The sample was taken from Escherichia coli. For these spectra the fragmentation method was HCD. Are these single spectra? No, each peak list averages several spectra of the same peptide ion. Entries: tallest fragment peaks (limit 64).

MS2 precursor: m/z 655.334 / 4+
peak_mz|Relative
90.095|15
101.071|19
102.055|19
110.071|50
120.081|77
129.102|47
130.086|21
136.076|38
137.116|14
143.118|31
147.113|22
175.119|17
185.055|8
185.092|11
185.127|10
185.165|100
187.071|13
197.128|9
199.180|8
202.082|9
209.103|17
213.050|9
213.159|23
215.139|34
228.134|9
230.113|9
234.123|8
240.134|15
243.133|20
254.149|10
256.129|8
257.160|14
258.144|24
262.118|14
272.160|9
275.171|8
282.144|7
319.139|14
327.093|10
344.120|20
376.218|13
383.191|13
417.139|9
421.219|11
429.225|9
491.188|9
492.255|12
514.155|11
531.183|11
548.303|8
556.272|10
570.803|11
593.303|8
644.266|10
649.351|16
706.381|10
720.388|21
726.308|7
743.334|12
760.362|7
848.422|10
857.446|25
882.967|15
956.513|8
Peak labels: 147.113 (y1); 275.171 (y2); 376.218 (y3); 548.303 (y5); 649.351 (y6); 720.388 (y7); 857.446 (y8); 429.225 (y8 2+); 956.513 (y9); 213.159 (b2); 556.272 (b5); 760.362 (b7); 129.102 (y1-H2O); 130.086 (y1-NH3); 257.160 (y2-H2O); 258.144 (y2-NH3); 570.803 (y11-H2O 2+); 743.334 (b7-NH3); 185.165 (a2); 187.071 (int EG); 209.103 (int HA); 215.139 (int IE-CO); 228.134 (int IN); 230.113 (int TQ); 234.123 (int NF-CO); 243.133 (int IE); 262.118 (int NF); 319.139 (int NFG); 344.120 (int NDN); 491.188 (int NDNF); 101.071 (imm(Q)); 102.055 (imm(E)); 110.071 (imm(H)); 120.081 (imm(F))
Assignment: VINDNFGIIEGLM[Carboxy]TTVHATTATQK (good)
Chemical formula: C113H184N30O39S
Calculated monoisotopic mass: 2617.3058 Da
Protein match: Glyceraldehyde-3-phosphate dehydrogenase A (gapA, P0A9B2)
Organism: Escherichia coli
Order taken from the database: V1-I2, N3-N5, F6-G7, I8-T15, T20-A21